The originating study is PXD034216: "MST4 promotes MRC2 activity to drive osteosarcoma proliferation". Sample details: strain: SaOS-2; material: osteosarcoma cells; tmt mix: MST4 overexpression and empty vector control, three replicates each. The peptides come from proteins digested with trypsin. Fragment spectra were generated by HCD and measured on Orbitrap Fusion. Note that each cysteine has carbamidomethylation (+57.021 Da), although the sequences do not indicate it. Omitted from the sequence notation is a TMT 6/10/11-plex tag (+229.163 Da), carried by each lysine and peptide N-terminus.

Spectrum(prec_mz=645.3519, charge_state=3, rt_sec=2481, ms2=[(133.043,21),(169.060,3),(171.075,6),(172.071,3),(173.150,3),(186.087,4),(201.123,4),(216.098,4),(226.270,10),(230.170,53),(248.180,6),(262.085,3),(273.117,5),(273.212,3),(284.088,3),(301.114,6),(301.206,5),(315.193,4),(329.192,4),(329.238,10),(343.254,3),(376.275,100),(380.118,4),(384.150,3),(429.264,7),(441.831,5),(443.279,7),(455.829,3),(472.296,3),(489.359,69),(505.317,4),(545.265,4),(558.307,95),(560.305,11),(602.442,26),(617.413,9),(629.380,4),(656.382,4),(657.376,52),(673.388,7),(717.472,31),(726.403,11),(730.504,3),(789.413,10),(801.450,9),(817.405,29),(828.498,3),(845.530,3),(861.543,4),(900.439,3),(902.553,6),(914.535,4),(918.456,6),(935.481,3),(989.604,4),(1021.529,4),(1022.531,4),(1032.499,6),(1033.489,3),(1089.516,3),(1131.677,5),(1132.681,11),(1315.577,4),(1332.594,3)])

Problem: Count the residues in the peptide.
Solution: 13 residues.

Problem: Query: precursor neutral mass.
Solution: Taking the proton mass 1.00728 off the m/z and then multiplying by 3 gives 1933.034 Da.

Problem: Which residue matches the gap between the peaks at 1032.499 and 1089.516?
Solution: Difference 57.017, in line with glycine (G) (residue mass 57.021).

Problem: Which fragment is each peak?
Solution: {"y1 +K": 376.275, "y2 +I": 489.359, "y3 +L": 602.442, "y4 +D": 717.472, "y5 +Q": 845.530, "y6 +G": 902.553, "b1 +V": 329.238, "b2 +N": 443.279, "b3 +D": 558.307, "b4 +V": 657.376, "b5 +C": 817.405, "b6 +T": 918.456, "b7 +N": 1032.499, "b8 +G": 1089.516, "b10 +QD": 1332.594, "y5-NH3": 828.498, "b6-H2O": 900.439, "b10-NH3": 1315.577, "a4": 629.380, "a5": 789.413, "internal NG": 172.071, "internal GQ": 186.087, "internal TN": 216.098, "internal CT": 262.085, "internal TNG": 273.117, "internal GQD": 301.114, "imm C(cam)": 133.043, "tag ion": 230.170}

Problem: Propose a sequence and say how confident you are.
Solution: VNDVCTNGQDLIK, probability 99%

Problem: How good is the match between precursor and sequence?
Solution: Theoretical m/z = 645.3521, thus error = -0.3 ppm.